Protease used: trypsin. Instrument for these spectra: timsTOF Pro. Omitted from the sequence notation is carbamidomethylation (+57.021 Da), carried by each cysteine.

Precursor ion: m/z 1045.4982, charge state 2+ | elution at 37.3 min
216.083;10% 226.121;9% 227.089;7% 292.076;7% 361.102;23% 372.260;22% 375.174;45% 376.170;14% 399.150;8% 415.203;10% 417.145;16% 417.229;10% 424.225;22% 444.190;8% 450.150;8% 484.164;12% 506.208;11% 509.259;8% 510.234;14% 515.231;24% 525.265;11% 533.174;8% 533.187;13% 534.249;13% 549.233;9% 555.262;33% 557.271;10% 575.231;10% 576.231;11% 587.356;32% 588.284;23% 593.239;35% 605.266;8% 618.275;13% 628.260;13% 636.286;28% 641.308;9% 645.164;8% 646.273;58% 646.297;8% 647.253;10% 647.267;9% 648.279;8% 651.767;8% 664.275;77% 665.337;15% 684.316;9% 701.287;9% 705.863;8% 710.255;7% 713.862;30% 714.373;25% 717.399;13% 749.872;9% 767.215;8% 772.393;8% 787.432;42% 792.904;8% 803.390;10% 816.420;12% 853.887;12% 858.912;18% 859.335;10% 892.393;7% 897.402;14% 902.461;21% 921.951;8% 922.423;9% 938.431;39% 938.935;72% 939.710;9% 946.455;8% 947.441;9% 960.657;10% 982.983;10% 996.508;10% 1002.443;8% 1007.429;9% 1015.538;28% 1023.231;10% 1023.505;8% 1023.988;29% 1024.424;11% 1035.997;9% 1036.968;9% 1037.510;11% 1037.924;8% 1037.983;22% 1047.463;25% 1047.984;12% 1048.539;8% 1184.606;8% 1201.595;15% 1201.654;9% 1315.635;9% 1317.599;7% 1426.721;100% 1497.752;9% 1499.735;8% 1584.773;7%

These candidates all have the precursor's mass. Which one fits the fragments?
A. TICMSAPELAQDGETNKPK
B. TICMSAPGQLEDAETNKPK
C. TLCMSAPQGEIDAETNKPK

Choose C, TLCMSAPQGEIDAETNKPK.

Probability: 0.99
Fragment matches: 372.260: y(3)+, 587.356: y(5)+, 787.432: y(7)+, 902.461: y(8)+, 1015.538: y(9)+, 1201.595: y(11)+, 665.337: y(12)++, 1426.721: y(13)+, 713.862: y(13)++, 1497.752: y(14)+, 1584.773: y(15)+, 792.904: y(15)++, 938.431: y(17)++, 375.174: b(3)+, 506.208: b(4)+, 593.239: b(5)+, 664.275: b(6)+, 575.231: b(5)-H2O+, 646.273: b(6)-H2O+, 636.286: a(6)+, 1036.968: precursor-NH3++, 450.150: internal CMSA, 525.265: internal PQGEI, 938.935: y(17)++ isotope